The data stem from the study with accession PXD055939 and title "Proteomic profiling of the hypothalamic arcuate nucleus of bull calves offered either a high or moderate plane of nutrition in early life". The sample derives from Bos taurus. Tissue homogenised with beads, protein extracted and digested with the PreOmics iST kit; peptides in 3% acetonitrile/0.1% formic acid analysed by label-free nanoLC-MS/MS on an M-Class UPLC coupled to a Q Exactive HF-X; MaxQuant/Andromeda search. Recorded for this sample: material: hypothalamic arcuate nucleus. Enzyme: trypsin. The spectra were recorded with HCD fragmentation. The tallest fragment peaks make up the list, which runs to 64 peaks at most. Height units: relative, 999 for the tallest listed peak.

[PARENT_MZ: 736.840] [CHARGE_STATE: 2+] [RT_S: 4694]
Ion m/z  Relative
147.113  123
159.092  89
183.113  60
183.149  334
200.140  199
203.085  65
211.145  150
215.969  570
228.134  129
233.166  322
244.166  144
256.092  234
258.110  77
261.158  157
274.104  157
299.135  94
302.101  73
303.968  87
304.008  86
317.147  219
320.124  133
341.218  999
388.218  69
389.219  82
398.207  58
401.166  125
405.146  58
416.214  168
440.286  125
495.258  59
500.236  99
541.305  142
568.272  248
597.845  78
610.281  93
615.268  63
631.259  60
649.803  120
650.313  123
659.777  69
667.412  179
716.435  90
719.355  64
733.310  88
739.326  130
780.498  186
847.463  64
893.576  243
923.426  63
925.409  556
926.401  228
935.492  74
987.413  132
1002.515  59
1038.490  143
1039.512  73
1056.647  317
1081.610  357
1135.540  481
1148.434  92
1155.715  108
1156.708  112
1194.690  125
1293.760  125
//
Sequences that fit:
#1 SSYPIWEDFNSK | 99%
Molecular formula: C68H93N15O22; Calculated monoisotopic mass: 1471.6620 Da; Share of listed intensity explained: 21%; Backbone bonds with an ion: 8 of 11; From protein: MTSS I-BAR domain containing 2 (MTSS2, F1MGT3); Protein positions: 136-147
Fragment assignments: {"y7": 925.409, "y9": 1135.540, "y9++": 568.272, "y8": 1038.490, "b3-H2O": 320.124, "y6": 739.326, "y1": 147.113, "y10++": 649.803, "y5": 610.281, "immonium W": 159.092, "y4": 495.258}
Looks chimeric with: TSQVYLIVQVPPK, charge 2, m/z 736.43; its peaks: y2 244.166, b3 317.147, y3 341.218, b4 416.214, y4 440.286, y6 667.412, y7 780.498, y8 893.576, y9 1056.647, y10 1155.715